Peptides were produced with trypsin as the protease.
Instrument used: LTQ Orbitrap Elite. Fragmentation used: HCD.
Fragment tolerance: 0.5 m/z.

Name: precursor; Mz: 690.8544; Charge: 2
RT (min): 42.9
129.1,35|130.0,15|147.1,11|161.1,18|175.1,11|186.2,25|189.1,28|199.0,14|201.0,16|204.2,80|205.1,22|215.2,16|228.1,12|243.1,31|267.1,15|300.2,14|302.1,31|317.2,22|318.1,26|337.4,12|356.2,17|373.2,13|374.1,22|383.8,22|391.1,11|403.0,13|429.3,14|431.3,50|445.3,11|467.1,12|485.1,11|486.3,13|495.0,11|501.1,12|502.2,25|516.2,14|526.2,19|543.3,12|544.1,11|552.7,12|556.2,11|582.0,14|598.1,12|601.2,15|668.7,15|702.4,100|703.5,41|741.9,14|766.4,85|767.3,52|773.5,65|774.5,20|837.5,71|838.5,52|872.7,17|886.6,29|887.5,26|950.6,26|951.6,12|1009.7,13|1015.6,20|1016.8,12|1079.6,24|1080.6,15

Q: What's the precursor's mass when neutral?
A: 1379.694 Da, from (m/z − 1.00728) × 2.

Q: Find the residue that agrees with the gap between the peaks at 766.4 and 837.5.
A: That is a gap of 71.1, so it matches alanine (A) (residue mass 71.0).

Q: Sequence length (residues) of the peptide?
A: 12 amino acid residues.

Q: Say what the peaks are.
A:
| m/z | ion |
|---|---|
| 175.1 | y_1 |
| 485.1 | y_3 |
| 556.2 | y_4 |
| 766.4 | y_6 |
| 383.8 | y_6++ |
| 837.5 | y_7 |
| 950.6 | y_8 |
| 1079.6 | y_9 |
| 189.1 | b_2 |
| 302.1 | b_3 |
| 431.3 | b_4 |
| 526.2 | b_5-H2O |
| 161.1 | a_2 |
| 516.2 | a_5 |
| 767.3 | y_6 13C |
| 951.6 | y_8 13C |
| 1080.6 | y_9 13C |

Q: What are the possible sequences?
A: GMIEIAPLAYM[Oxidation]R
Match confidence: 99%

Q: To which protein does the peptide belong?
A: PhoH-like protein (Ccel_0574, B8I731, Ruminiclostridium cellulolyticum), residues 213 to 224.

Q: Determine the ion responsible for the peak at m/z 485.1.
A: m/z 485.1 is y_3: the last 3 residues (YMR), charge 1+.

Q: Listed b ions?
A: b2, b3 and b4.

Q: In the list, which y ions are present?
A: y1, y3, y4, y6, y7, y8 and y9.